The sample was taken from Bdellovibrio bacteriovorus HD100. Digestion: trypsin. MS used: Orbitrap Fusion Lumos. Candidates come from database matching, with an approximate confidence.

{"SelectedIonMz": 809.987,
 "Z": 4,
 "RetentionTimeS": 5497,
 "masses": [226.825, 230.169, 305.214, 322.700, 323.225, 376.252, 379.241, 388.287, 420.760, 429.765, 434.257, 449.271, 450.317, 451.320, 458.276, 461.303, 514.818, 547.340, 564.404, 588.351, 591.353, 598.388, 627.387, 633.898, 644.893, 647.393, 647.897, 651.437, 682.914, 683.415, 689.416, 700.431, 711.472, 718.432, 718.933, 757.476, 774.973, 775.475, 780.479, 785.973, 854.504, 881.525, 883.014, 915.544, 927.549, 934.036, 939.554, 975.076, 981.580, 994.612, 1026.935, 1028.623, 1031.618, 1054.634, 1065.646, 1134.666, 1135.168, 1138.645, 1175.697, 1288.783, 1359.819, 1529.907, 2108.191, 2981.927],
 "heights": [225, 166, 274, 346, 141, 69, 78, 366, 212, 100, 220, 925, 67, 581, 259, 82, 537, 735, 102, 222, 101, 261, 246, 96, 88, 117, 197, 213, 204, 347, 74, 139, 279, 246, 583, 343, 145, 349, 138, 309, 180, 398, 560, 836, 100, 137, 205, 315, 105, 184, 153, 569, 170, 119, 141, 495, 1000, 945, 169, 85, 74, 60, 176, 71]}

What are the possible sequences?
(tmtpro)-ELPITGLFLAIGHK(tmtpro)PNTDLFK(tmtpro), high

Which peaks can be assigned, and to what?
451.320 y1; 598.388 y2; 711.472 y3; 927.549 y5; 1138.645 y7; 785.973 y8(2+); 854.504 y9(2+); 883.014 y10(2+); 939.554 y11(2+); 975.076 y12(2+); 1031.618 y13(2+); 434.257 b1; 547.340 b2; 757.476 b4; 915.544 b6; 1028.623 b7; 1175.697 b8; 1288.783 b9; 1359.819 b10; 700.431 b14(3+); 627.387 int. GHK(tmtpro); 305.214 whole tag